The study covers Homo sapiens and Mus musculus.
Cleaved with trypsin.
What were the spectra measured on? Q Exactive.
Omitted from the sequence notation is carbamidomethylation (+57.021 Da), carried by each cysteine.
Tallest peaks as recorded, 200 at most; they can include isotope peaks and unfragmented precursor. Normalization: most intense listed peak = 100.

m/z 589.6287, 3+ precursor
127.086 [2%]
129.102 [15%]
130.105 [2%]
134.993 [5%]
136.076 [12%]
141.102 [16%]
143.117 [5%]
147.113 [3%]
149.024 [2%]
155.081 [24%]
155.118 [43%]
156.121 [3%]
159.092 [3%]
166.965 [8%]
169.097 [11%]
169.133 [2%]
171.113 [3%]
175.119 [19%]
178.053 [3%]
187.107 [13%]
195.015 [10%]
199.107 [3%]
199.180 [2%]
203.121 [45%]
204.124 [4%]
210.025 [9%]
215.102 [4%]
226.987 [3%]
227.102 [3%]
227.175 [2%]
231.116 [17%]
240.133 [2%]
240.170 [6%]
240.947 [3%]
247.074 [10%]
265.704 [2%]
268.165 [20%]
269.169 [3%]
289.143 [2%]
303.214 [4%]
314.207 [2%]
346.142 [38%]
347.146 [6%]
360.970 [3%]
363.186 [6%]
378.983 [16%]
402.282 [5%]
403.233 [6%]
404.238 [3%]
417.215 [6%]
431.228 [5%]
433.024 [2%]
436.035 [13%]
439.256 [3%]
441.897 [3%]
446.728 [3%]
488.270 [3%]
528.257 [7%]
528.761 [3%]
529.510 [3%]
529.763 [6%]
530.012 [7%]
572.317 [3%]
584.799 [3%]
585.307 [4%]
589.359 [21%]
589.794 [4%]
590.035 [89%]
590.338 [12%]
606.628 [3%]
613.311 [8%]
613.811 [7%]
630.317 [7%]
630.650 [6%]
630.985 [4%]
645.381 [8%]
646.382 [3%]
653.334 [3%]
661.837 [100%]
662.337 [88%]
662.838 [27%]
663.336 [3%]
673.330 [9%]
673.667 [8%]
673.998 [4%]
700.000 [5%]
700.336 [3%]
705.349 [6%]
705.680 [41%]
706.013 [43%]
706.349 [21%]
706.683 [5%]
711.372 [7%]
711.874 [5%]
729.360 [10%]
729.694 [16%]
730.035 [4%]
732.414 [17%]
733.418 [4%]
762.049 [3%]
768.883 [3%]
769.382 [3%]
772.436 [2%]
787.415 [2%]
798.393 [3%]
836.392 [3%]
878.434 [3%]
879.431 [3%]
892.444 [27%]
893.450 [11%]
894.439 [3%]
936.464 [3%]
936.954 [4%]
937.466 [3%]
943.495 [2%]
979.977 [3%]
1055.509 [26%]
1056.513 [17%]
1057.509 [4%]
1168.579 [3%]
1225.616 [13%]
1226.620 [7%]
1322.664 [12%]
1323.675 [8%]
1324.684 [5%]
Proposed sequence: VMDVPGLYCSGWVKR (0.99)
Elemental formula: C79H123N21O21S2
Calculated mass: 1765.8644 Da
Precursor mass error: -0.1 ppm
Matched intensity: 52%
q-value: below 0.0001
From protein: NADPH:adrenodoxin oxidoreductase, mitochondrial (FDXR, P22570)
Location: 387-401
Protein's organism: Homo sapiens
Order not shown by the fragments: V1-M2, G11-W12
Ions assigned: 127.086 internal PG-28; 136.076 Imm-Y; 143.117 internal GL-28; 155.081 internal PG; 159.092 Imm-W; 171.113 internal GL; 175.119 y1; 187.107 internal DV-28; 203.121 a2; 204.124 a2 isotope; 215.102 internal DV; 231.116 b2; 247.074 internal MD; 268.165 internal PGL; 269.169 internal PGL isotope; 303.214 y2; 346.142 b3; 347.146 b3 isotope; 402.282 y3; 431.228 internal PGLY; 446.728 y7^2+; 528.257 y8^2+; 528.761 y8^2+ isotope; 584.799 y9^2+; 613.311 y10^2+; 613.811 y10^2+ isotope; 645.381 y5; 646.382 y5 isotope; 661.837 y11^2+; 662.337 y11^2+ isotope; 662.838 y11^2+ 2nd isotope; 663.336 y11^2+ 3rd isotope; 711.372 y12^2+; 711.874 y12^2+ isotope; 732.414 y6; 733.418 y6 isotope; 768.883 y13^2+; 769.382 y13^2+ isotope; 892.444 y7; 893.450 y7 isotope; 1055.509 y8; 1056.513 y8 isotope; 1057.509 y8 2nd isotope; 1225.616 y10; 1226.620 y10 isotope; 1322.664 y11; 1323.675 y11 isotope; 1324.684 y11 2nd isotope